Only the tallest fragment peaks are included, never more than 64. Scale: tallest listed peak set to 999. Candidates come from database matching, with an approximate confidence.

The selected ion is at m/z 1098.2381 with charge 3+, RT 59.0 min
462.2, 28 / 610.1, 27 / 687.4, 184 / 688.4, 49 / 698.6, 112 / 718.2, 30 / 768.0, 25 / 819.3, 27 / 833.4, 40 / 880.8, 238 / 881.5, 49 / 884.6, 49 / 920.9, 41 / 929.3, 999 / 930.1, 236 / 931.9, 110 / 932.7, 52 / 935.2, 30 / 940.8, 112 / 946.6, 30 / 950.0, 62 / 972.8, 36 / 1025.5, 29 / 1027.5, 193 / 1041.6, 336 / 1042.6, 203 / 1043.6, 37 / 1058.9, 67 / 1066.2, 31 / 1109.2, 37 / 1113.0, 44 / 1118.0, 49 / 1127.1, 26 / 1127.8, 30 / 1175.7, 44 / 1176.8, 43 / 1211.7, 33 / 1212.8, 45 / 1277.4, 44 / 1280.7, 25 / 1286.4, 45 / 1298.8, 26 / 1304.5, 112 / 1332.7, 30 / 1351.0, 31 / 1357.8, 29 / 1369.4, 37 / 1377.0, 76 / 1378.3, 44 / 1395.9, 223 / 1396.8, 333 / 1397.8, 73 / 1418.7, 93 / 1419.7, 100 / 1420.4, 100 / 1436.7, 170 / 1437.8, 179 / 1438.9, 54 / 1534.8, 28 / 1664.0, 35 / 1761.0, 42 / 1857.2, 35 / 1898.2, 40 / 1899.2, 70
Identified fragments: y7+ (687.4), y7+ isotope (688.4), y15++ (698.6), y19++ (880.8), y20++ (929.3), b19-H2O++ (940.8), y21++ (972.8), y11+ (1041.6), y11+ isotope (1042.6), b11+ (1175.7), y13+ (1211.7), y14-H2O+ (1280.7), y14+ (1298.8), b13-NH3+ (1332.7), y15+ or b29++ (1395.9), b14-H2O+ (1418.7), y30++ or b14-NH3+ (1419.7), b14+ (1436.7), b14+ isotope (1437.8), y20+ (1857.2), b19+ (1898.2)
Best hit: LNNLSPASH[+57.0215]LASSSPPPGLPSGLPSGLPSGSPSR (25%); else [+57.0215]-LNNLSPASHLASSSPPPGLPSGLPSGLPSGSPSR (10%); else another sequence or form (65%)
Too few site-determining ions to place the modification firmly.

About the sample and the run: The study covers Mus musculus and Rattus norvegicus. Experimental condition: material: brain membrane fraction; treatment: affinity purification with anti-RTN4R; method: Orbitrap Elite, CID top10. Cleaved with trypsin. The fragment scans are low resolution (about ±0.5 m/z).